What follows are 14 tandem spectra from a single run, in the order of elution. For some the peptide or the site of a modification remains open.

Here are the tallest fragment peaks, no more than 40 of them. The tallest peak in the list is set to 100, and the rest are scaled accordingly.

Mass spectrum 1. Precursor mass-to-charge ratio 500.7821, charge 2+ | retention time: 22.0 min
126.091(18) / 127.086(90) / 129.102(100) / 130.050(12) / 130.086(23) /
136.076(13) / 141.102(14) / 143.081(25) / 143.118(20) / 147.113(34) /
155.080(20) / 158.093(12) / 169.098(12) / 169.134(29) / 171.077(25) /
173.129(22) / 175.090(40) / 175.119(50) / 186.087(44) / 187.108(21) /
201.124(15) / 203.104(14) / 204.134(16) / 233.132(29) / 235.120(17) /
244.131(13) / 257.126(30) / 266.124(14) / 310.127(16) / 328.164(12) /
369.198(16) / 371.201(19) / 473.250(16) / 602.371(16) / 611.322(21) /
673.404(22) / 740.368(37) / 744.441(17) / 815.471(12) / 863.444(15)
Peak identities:
129.10 y1-H2O
186.09 b2
147.11 y1
257.13 b3
130.09 y1-NH3
673.40 y7
744.44 y8
602.37 y6
158.09 a2
815.47 y9
328.16 b4
Assignment: [+43.0058]-AAAAAAAANKK [fair, 80%]
Neutral mass: 999.550 Da

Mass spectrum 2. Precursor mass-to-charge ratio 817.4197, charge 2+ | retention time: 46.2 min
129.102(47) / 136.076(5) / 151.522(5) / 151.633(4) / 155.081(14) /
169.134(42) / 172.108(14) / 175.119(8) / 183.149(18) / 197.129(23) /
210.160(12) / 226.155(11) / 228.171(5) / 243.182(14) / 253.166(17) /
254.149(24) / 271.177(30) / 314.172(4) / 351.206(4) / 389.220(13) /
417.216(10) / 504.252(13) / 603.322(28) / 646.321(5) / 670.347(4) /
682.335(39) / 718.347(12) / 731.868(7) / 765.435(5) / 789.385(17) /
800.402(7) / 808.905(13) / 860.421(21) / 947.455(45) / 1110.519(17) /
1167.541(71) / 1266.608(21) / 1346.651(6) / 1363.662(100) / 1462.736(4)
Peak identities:
1363.66 y13
1167.54 y11
947.46 y9
169.13 int(VP-CO)
682.34 y13++
271.18 b2
603.32 y5
254.15 b2-NH3
197.13 int(VP)
1266.61 y12
860.42 y8
253.17 b2-H2O
1110.52 y10
789.39 y7
172.11 b1
243.18 a2
504.25 y4
808.91 parent-NH3++
718.35 y6
417.22 int(PVGY)
175.12 y1
731.87 y14++
136.08 Imm-Y
351.21 b3-NH3
1462.74 y14
Assignment: [+43.0058]-KVPVGYSAADVSQNR [good, 90%]
Modifications: carbamylation on the N-terminus
Calculated monoisotopic mass: 1632.8220 Da
Precursor error: +1.8 ppm
Neutral mass: 1632.825 Da

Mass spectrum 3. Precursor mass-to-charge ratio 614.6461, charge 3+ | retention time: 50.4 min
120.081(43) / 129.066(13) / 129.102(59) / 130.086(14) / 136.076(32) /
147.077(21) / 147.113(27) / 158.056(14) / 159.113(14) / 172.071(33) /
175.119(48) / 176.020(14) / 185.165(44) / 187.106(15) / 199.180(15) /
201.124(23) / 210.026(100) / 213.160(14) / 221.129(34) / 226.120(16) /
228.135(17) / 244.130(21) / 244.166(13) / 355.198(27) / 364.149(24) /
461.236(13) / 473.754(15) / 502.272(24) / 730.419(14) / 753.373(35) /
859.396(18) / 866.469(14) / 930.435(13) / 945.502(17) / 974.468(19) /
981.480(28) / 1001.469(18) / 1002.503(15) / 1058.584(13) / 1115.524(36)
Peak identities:
175.12 y1
185.17 a2
1115.52 y9
213.16 b2
Assignment: IVSVDNVSSQQMHEIR [tentative, 50%]
Neutral mass: 1840.916 Da

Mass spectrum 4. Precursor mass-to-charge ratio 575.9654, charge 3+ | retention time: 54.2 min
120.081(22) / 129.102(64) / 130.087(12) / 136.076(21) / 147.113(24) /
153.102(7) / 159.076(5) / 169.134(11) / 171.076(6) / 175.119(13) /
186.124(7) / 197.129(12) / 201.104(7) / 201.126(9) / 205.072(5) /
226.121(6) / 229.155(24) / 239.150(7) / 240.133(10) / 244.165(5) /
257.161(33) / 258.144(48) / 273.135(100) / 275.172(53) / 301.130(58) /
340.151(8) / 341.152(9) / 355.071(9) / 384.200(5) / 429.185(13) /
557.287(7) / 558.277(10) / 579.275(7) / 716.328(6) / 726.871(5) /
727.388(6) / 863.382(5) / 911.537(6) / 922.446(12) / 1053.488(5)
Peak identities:
129.10 y1-H2O
147.11 y1
120.08 Imm-F
130.09 y1-NH3
579.28 y7
716.33 y8
726.87 y14++
Assignment: SGKPVFFVFHGGSGSSK picked at isotope +1 [good, 90%]
Modifications: none
Calculated monoisotopic mass: 1723.8682 Da
Neutral mass: 1724.874 Da (M+1 peak)

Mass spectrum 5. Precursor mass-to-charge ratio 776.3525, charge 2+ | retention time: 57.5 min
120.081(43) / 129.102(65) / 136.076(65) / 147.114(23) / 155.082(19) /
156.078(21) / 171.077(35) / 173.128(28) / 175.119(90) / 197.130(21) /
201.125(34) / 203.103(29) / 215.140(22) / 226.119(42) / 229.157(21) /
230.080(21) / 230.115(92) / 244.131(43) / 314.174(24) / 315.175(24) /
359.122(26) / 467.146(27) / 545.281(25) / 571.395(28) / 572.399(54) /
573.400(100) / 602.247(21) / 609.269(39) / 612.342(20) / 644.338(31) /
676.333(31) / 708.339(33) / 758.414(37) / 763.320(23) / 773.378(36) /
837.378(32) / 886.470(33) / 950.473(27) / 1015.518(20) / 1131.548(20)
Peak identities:
175.12 y1
244.13 b2
226.12 b2-H2O
609.27 y5
773.38 y7-CH4SO
708.34 y6
886.47 y8-CH4SO
837.38 y7
644.34 y6-CH4SO
950.47 y8
359.12 int(NDE)
602.25 b5
1015.52 y9-CH4SO
Assignment: [+43.0058]-TVNDELEVTEGM[+15.9949]R [good, 85%]
Modifications: carbamylation on the N-terminus and oxidation on M12
Calculated monoisotopic mass: 1550.6883 Da
Precursor error: +1.4 ppm
Neutral mass: 1550.690 Da

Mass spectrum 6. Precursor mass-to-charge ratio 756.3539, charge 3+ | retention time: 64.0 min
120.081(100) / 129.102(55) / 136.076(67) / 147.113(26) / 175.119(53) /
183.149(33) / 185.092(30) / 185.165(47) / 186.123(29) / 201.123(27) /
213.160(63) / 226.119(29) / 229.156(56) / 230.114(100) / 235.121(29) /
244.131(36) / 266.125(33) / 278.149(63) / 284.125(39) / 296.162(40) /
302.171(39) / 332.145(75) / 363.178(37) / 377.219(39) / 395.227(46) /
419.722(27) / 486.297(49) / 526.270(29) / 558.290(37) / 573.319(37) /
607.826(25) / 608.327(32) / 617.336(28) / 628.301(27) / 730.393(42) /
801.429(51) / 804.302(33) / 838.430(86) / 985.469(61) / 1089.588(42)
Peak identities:
136.08 Imm-Y
175.12 y1
801.43 y8
730.39 y7
558.29 y11-NH3++
804.30 b7
Assignment: [+43.0058]-ADRDESSPYAAM[+15.9949]LAAQDVAAR [speculative, 25%]
Neutral mass: 2266.040 Da

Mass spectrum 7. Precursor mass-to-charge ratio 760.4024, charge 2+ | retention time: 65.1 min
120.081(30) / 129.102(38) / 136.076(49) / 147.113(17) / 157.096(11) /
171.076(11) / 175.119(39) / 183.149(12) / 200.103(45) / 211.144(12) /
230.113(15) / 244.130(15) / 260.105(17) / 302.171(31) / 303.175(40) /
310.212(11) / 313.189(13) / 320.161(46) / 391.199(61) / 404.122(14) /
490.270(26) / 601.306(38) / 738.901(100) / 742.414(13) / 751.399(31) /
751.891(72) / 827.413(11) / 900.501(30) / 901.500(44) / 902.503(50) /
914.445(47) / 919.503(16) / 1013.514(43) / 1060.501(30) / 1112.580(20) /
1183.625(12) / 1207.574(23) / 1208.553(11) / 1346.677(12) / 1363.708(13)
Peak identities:
751.89 parent-NH3++
391.20 b3
136.08 Imm-Y
914.45 y9-NH3
320.16 b2
1013.51 y10-NH3
175.12 y1
129.10 a1
601.31 y6
751.40 parent-H2O++
490.27 b4
1112.58 y11-NH3
919.50 b8
1363.71 y13
1346.68 y13-NH3
1183.63 b11-H2O
157.10 b1
827.41 y8-NH3
Assignment: [+43.0058]-LYAVVSSRPGQSGR [tentative, 40%]
Neutral mass: 1518.790 Da

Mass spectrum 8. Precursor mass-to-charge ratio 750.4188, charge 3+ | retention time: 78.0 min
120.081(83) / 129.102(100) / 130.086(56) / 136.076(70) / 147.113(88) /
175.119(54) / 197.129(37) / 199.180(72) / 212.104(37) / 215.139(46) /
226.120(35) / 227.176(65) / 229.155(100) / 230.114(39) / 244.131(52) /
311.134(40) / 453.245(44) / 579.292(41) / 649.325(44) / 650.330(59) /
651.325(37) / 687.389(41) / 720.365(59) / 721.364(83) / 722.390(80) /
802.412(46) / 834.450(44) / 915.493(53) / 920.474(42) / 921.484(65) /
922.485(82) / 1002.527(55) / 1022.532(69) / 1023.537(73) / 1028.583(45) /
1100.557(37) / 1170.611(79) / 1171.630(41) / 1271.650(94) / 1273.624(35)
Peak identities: -
Assignment: none found
Neutral mass: 2248.235 Da

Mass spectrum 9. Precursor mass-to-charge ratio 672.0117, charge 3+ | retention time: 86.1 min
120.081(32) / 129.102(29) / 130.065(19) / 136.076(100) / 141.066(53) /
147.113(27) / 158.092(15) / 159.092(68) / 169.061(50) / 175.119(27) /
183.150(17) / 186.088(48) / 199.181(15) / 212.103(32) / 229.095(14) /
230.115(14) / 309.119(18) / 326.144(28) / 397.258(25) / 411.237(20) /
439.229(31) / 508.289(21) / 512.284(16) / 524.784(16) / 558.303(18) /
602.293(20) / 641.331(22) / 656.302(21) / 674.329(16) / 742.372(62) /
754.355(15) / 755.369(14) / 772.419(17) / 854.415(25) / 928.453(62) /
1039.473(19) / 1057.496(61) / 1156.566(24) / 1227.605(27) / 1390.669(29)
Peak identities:
136.08 Imm-Y
175.12 y1
854.42 y7
508.29 y4
158.09 y1-NH3
Assignment: APAVGIDLGTTYSC[+57.0215]VGIYR picked at isotope +1 [tentative, 60%]
Neutral mass: 2013.013 Da (M+1 peak)

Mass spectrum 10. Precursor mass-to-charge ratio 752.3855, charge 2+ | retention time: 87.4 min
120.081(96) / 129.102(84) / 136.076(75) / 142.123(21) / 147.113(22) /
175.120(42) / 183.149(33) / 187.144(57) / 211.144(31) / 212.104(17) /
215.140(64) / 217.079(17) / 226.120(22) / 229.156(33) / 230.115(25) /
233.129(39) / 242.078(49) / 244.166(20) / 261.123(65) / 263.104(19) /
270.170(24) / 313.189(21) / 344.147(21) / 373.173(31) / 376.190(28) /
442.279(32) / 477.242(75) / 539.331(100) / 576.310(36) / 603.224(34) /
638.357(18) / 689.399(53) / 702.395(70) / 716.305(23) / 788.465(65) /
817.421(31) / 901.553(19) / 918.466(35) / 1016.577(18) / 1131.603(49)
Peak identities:
477.24 y5
788.47 y8
689.40 y7
242.08 b2-H2O
1131.60 y11
175.12 y1
576.31 y6
603.22 b5
442.28 y9-H2O++
373.17 b3
716.31 b6
344.15 int(IDD)
901.55 y9
1016.58 y10
Assignment: [+43.0058]-SEIDDIVLVGGSTR [good, 90%]
Modifications: carbamylation on the N-terminus
Calculated monoisotopic mass: 1502.7577 Da
Precursor error: -0.8 ppm
Neutral mass: 1502.756 Da

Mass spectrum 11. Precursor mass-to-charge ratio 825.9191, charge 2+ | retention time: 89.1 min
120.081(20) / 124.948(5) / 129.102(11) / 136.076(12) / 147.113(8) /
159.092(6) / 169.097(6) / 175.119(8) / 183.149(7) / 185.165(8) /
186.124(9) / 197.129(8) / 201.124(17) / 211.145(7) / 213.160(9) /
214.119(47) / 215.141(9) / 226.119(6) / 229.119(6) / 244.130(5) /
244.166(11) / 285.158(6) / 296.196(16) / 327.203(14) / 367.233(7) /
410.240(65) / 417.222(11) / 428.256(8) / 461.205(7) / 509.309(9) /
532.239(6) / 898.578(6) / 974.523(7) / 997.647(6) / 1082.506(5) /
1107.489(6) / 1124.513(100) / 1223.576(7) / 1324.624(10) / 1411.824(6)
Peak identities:
1124.51 y9
410.24 b4-H2O
214.12 b2
120.08 Imm-F
201.12 int(TV)
327.20 b3
136.08 Imm-Y
417.22 y3
1324.62 y11
186.12 a2
509.31 b5-H2O
215.14 int(IT)
213.16 int(VI)
185.17 int(VI-CO)
175.12 y1
428.26 b4
197.13 int(VP)
1223.58 y10
1107.49 y9-NH3
169.10 int(PA)
532.24 y4
Assignment: [+43.0058]-AVITVPAYFNDNQR [good, 85%]
Modifications: carbamylation on the N-terminus
Calculated monoisotopic mass: 1649.8162 Da
Precursor error: +4.5 ppm
Neutral mass: 1649.824 Da

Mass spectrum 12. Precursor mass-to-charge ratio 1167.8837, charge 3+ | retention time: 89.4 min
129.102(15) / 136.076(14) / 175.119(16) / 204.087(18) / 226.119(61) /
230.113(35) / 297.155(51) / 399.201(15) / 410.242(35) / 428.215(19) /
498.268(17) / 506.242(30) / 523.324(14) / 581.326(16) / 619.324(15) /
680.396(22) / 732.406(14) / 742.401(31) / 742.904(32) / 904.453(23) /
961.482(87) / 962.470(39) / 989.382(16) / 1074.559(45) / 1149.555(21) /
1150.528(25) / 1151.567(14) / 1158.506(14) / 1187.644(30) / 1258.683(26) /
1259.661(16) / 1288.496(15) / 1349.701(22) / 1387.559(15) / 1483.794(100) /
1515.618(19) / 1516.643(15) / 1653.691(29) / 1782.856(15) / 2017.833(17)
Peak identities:
1483.79 y14
961.48 y9
226.12 b3-H2O
297.16 int(PQA)
1074.56 y10
410.24 int(IPQA)
230.11 int(QT)
742.90 y14++ M+1
742.40 y14++
506.24 y4
1187.64 y11
1258.68 y12
904.45 y8
1515.62 b14
2017.83 b18
989.38 b9
1387.56 b13
1288.50 b12
619.32 y5
129.10 y1-H2O
732.41 y6
523.32 int(PQALI)
Assignment: ATADC[+57.0215]GFEHPSDVQQTC[+57.0215]IPQALIGGDIIC[+57.0215]QAK picked at isotope +1 [good, 90%]
Modifications: carbamidomethylation on C5, carbamidomethylation on C17 and carbamidomethylation on C29
Calculated monoisotopic mass: 3499.6170 Da
Neutral mass: 3500.629 Da (M+1 peak)

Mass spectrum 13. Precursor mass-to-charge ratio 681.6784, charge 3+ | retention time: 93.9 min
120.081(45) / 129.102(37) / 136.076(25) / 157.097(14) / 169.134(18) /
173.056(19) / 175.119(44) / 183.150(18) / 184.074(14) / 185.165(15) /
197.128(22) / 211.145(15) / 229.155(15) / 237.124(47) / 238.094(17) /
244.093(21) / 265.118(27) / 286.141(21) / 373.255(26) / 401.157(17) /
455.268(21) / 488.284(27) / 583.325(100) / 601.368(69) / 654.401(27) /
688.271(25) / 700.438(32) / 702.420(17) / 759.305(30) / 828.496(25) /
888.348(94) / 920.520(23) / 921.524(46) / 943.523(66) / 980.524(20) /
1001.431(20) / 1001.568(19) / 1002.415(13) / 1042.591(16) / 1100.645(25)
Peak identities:
888.35 b8
601.37 y5
943.52 y8
237.12 int(YT-CO)
175.12 y1
700.44 y6
759.31 b7
488.28 y4
265.12 int(YT)
373.26 y3
136.08 Imm-Y
688.27 b6
828.50 y7
244.09 int(DQ)
1001.43 b9
238.09 b2
401.16 b3
1042.59 y9
Assignment: [+43.0058]-GHYTEGAELVDQVLDVVR [good, 85%]
Modifications: carbamylation on the N-terminus
Calculated monoisotopic mass: 2042.0069 Da
Precursor error: +3.2 ppm
Neutral mass: 2042.013 Da

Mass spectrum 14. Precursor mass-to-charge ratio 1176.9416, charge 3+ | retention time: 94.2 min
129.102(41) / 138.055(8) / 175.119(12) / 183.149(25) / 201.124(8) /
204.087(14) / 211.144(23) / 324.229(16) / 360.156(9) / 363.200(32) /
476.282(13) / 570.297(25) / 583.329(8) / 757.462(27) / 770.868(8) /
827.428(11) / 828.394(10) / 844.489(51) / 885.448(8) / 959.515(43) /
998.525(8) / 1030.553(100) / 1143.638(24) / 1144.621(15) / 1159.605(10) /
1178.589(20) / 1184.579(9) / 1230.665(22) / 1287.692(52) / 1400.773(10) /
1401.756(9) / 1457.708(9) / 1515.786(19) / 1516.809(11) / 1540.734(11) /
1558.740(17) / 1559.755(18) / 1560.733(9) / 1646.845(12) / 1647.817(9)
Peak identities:
1030.55 y10
1287.69 y13
844.49 y8
959.52 y9
363.20 y3
757.46 y7
570.30 int(PILMD)
183.15 int(PI-CO)
1143.64 y11
211.14 int(PI)
1230.67 y12
1515.79 y15
1559.76 b15 M+1
1558.74 b15
324.23 int(PIL)
476.28 y4
175.12 y1
1646.85 y16
1540.73 b15-H2O
1400.77 y14
828.39 b16++
360.16 int(LMD)
1457.71 b14
885.45 b8
770.87 b15-H2O++
998.53 b9
201.12 a2
Assignment: DIKPGNIM[+15.9949]IADDGTTPILMDLGSIADSPLAITSR picked at isotope +1 [good, 90%]; else DIKP[+15.9949]GNIMIADDGTTPILMDLGSIADSPLAITSR picked at isotope +1 [speculative, 10%]
Modifications: oxidation on M8
Calculated monoisotopic mass: 3526.7899 Da
Neutral mass: 3527.803 Da (M+1 peak)

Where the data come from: Biological source: Sporothrix sp. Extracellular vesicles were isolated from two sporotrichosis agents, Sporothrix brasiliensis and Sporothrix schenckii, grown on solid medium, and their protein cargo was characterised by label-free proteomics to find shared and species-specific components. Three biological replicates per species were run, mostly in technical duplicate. The digesting enzyme was trypsin. The measurements used Orbitrap Exploris 480 as the mass spectrometer and HCD for fragmentation.